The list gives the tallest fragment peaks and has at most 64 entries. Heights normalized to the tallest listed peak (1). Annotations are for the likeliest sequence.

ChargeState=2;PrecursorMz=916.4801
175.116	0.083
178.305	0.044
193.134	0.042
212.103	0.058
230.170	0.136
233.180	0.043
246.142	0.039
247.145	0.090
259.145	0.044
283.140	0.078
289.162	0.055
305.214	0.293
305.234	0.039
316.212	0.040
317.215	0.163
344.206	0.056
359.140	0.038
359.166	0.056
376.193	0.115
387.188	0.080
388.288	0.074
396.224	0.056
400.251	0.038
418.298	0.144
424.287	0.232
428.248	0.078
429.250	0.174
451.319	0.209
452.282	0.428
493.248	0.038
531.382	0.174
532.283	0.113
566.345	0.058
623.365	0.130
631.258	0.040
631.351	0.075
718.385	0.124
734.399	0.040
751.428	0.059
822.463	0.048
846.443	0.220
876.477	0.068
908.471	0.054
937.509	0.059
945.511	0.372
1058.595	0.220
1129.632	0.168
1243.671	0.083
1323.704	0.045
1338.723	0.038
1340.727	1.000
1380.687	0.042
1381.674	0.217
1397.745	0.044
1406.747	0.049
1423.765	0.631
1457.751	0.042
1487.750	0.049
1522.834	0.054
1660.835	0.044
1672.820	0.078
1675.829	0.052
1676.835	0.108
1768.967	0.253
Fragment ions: whole tag (305.21); a1 (424.29); y1 (451.32); b1 (452.28); y2 (566.35); y3 (623.37); y4-NH3 (734.40); y4 (751.43); y5 (822.46)
Potential peptides:
1. (tmtpro)-FPSEMNAQGDK(tmtpro) [0.99]
Chemical formula: C67[13C]14H128N16[15N]4O25S
Calculated mass: 1830.9431 Da
Error: +1.4 ppm
Explained intensity: 19%
Bond coverage: 6 of 10
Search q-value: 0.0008
From protein: Testin (Tes, P47226)
Residues: 199-209
Taxon: Mus musculus
Measured neutral mass: 1830.946 Da
Residues the ladder does not order: P2-N6

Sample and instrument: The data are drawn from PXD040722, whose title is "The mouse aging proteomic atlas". Sample species: Mus musculus. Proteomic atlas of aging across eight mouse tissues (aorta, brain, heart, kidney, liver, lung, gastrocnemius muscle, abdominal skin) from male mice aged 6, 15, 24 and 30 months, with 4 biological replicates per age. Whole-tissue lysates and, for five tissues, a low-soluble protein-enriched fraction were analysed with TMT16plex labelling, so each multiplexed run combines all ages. Sample conditions: strain: C57BL/6J; genotype: wild type; mixed in run: ages 6, 15, 24 and 30 months. Protease for the digest: trypsin. Measured on Orbitrap Fusion Lumos.